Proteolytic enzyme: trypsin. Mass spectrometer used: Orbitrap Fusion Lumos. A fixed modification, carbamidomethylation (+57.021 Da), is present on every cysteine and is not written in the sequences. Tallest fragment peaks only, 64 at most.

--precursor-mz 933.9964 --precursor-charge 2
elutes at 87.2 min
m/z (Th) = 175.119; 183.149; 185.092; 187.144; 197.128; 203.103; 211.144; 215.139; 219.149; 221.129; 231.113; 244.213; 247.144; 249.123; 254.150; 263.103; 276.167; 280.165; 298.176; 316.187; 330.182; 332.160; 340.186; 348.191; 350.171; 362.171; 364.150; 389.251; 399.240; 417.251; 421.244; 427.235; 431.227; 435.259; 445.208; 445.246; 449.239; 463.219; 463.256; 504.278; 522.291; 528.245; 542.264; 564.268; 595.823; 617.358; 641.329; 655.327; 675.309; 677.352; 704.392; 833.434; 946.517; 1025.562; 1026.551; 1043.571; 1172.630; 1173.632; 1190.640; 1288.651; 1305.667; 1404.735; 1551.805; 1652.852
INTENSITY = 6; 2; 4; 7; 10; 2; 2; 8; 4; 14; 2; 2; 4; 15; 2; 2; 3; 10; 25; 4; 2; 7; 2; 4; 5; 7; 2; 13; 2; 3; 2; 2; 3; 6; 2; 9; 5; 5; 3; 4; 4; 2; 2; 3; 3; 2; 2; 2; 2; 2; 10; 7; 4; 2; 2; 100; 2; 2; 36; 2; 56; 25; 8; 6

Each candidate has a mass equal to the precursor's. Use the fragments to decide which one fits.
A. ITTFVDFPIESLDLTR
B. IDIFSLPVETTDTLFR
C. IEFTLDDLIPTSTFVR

A, sequence ITTFVDFPIESLDLTR.

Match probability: 0.99
Peaks accounted for:
* 175.119 = y1+
* 183.149 = internal PI-CO
* 185.092 = internal TT-H2O
* 187.144 = a2+
* 197.128 = b2-H2O+
* 203.103 = internal TT
* 211.144 = internal PI
* 215.139 = b2+
* 219.149 = internal FV-CO
* 221.129 = internal TF-CO
* 231.113 = internal TF-H2O
* 247.144 = internal FV
* 249.123 = internal TF
* 263.103 = internal DF
* 276.167 = y2+
* 298.176 = b3-H2O+
* 316.187 = b3+
* 330.182 = internal TFV-H2O
* 332.160 = internal TTF-H2O
* 340.186 = internal PIE
* 348.191 = internal TFV
* 350.171 = internal TTF
* 362.171 = internal FVD
* 389.251 = y3+
* 435.259 = a4+
* 445.246 = b4-H2O+
* 449.239 = internal TTFV
* 463.219 = internal TFVD
* 463.256 = b4+
* 504.278 = y4+
* 522.291 = y9++
* 595.823 = y10++
* 617.358 = y5+
* 655.327 = internal PIESLD
* 677.352 = b6+
* 704.392 = y6+
* 833.434 = y7+
* 946.517 = y8+
* 1025.562 = y9-H2O+
* 1026.551 = y9-NH3+
* 1043.571 = y9+
* 1172.630 = y10-H2O+
* 1173.632 = y10-H2O+ iso1
* 1190.640 = y10+
* 1288.651 = y11-NH3+
* 1305.667 = y11+
* 1404.735 = y12+
* 1551.805 = y13+
* 1652.852 = y14+